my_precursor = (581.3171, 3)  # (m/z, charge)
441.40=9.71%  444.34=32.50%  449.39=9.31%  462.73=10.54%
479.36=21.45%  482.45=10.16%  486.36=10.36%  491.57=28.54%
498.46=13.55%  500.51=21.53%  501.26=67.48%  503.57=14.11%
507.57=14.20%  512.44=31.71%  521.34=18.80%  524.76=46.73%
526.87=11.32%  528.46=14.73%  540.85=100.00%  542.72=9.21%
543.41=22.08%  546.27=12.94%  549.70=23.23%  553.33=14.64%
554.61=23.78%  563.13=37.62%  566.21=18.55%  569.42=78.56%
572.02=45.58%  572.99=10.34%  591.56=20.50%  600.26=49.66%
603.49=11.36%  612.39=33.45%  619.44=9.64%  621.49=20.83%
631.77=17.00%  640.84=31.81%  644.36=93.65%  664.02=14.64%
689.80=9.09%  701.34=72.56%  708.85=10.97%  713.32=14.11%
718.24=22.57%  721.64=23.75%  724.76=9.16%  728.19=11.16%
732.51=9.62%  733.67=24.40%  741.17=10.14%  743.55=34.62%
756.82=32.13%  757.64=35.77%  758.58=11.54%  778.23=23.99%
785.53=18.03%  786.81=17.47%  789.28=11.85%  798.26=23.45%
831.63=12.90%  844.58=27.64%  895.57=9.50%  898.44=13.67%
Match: [+57.0215]-KEGNEGLLTVTVPAEK (possible); or K[+57.0215]EGNEGLLTVTVPAEK (unlikely); or KE[+57.0215]GNEGLLTVTVPAEK (unlikely)
Localization is not certain.
Peak annotations (top candidate): 444.34 = y_4; 479.36 = y_9^2; 486.36 = b_4; 500.51 = b_9^2; 543.41 = y_5; 600.26 = b_11^2; 644.36 = y_6; 743.55 = y_7; 785.53 = b_7; 844.58 = y_8; 898.44 = b_8

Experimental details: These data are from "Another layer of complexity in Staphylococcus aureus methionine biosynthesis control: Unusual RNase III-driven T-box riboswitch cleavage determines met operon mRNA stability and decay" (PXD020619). Origin (species): Staphylococcus aureus subsp. aureus str. Newman. Sample conditions: strain: Newman; material: cells; medium: chemically defined medium without methionine; treatment: methionine addition after methionine deprivation; dose: 10 mM methionine; time: 240 min after methionine addition; method: Orbitrap Elite, label-free. Proteins were proteolysed with trypsin. The technique used to fragment the peptides was CID. Fragment m/z values are accurate only to about 0.5.